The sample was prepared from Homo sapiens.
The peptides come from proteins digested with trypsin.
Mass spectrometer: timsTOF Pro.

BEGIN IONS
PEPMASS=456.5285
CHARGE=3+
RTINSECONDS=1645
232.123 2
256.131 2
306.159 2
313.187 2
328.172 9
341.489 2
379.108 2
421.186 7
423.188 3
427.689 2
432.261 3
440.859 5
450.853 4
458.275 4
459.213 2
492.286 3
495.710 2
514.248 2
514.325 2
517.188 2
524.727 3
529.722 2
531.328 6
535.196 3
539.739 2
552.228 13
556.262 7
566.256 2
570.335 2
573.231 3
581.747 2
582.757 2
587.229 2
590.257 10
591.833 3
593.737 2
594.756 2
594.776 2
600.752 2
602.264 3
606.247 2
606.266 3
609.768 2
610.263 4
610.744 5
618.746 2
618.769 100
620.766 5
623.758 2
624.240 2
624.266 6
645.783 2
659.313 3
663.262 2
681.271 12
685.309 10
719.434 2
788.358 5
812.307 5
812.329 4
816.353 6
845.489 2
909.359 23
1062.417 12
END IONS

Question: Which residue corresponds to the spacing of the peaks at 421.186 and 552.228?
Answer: The interval measures 131.042 and matches methionine (M), residue mass 131.040.

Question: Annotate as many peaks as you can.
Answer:
  421.186 y3 +MDR
  552.228 y4 +M
  681.271 y5 +E
  812.307 y6 +M
  909.359 y7 +P
  590.257 y9^2 +NR
  618.769 y10^2 +G
  459.213 b4
  556.262 b5 +P
  816.353 b7 +ME
  535.196 y4-NH3
  663.262 y5-H2O
  524.727 y8-NH3^2
  581.747 y9-NH3^2
  609.768 y10-H2O^2
  610.263 y10-NH3^2
  788.358 a7
  450.853 precursor-NH3^3
  328.172 internal-GNR
  514.248 internal-RPME

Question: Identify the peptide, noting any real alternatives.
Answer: MGNRPMEMMDR [0.98]

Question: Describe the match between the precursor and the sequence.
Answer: +1.6 ppm, based on a calculated m/z of 456.5277.

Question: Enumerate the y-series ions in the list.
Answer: y3, y4, y5, y6, y7, y9 and y10.